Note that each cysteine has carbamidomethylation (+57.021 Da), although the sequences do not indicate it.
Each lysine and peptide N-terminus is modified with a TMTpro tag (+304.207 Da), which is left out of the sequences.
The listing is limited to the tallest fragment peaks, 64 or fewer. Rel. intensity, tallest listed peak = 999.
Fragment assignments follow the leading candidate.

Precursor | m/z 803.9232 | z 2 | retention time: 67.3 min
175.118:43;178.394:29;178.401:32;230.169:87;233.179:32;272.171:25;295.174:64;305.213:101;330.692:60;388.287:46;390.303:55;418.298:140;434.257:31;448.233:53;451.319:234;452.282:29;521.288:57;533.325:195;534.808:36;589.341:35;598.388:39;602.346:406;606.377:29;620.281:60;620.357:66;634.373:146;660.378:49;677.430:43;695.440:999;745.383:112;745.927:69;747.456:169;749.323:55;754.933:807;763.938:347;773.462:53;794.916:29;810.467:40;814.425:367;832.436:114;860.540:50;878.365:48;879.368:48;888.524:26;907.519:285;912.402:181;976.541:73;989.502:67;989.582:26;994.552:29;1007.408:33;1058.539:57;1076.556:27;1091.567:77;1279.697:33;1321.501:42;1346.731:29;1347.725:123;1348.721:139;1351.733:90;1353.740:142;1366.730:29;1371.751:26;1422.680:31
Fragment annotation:
  451.319 y(1) +K
  598.388 y(2) +F
  695.440 y(3) +P
  810.467 y(4) +D
  907.519 y(5) +P
  418.298 b(1) +L
  533.325 b(2) +D
  912.402 b(5) +S[+79.9663]PD
  677.430 y(3)-H2O
  976.541 y(6)-H3PO4
  1091.567 y(7)-H3PO4
  602.346 b(3)-H3PO4
  814.425 b(5)-H3PO4
  1058.539 b(7)-H3PO4
  390.303 a(1)
  754.933 parent-H3PO4^2
  794.916 parent-H2O^2
  305.213 whole tag
Top candidate: LDS[+79.9663]PDPFK - 99%
Formula: C58[13C]14H114N11[15N]4O23P
Cleavages seen: 7 of 7
Protein: Epidermal growth factor receptor substrate 15 (EPS15, P42566)
Protein positions: 794-801

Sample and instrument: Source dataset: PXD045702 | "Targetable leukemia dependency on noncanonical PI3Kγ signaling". This sample is of Homo sapiens origin. The sample: extract: phosphopeptide enrichment (Fe-NTA). The enzyme used for digestion was trypsin. Instrument: Orbitrap Fusion Lumos (fragmentation by HCD).